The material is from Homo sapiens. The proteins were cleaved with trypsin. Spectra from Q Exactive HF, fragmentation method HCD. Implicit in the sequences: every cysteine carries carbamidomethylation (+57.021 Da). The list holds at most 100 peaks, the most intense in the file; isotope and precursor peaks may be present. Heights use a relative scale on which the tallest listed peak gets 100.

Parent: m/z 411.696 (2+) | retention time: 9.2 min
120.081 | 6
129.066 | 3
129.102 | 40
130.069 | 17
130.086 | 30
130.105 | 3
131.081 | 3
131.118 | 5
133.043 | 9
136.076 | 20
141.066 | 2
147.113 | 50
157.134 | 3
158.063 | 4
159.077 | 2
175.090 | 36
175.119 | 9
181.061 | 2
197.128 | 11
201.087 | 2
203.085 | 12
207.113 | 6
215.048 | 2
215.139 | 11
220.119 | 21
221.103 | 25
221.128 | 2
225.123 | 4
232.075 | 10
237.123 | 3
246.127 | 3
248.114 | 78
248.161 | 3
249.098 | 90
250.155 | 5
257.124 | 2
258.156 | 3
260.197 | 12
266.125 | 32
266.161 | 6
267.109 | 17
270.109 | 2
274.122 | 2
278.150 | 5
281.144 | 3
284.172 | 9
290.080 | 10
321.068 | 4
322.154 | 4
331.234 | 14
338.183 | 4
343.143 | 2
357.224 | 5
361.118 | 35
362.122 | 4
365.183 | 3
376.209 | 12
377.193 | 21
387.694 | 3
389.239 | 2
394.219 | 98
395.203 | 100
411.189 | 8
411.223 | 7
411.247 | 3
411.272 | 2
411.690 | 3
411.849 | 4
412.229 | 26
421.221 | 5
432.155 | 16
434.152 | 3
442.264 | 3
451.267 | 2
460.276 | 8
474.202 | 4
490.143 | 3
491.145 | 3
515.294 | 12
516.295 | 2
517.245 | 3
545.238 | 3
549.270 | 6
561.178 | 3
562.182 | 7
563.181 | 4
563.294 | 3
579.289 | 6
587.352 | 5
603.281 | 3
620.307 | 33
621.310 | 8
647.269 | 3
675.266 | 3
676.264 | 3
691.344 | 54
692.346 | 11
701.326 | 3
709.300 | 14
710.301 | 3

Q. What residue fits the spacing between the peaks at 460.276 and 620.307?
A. The two peaks differ by 160.031; this matches cysteine (C) with carbamidomethylation, residue mass 160.031.

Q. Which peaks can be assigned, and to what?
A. 129.102: y1-H2O; 130.086: y1-NH3; 130.105: y1-H2O M+1; 133.043: imm(C(cam)); 147.113: y1; 175.090: a2; 203.085: b2; 260.197: y2; 331.234: y3; 361.118: ACE internal; 362.122: ACE internal M+1; 432.155: ACEA internal; 442.264: y4-H2O; 460.276: y4; 474.202: CEAL internal; 603.281: y5-NH3; 620.307: y5; 621.310: y5 M+1; 691.344: y6; 692.346: y6 M+1

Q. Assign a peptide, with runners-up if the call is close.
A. MACEALK
Estimated probability: 99%

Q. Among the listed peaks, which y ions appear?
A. y1, y2, y3, y4, y5 and y6.

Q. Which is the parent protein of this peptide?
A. NACHT, LRR and PYD domains-containing protein 5 (NLRP5, P59047), residues 856 to 862.

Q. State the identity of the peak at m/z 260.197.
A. Assignment for m/z 260.197: y2, i.e. the last 2 residues (LK), charge 1+.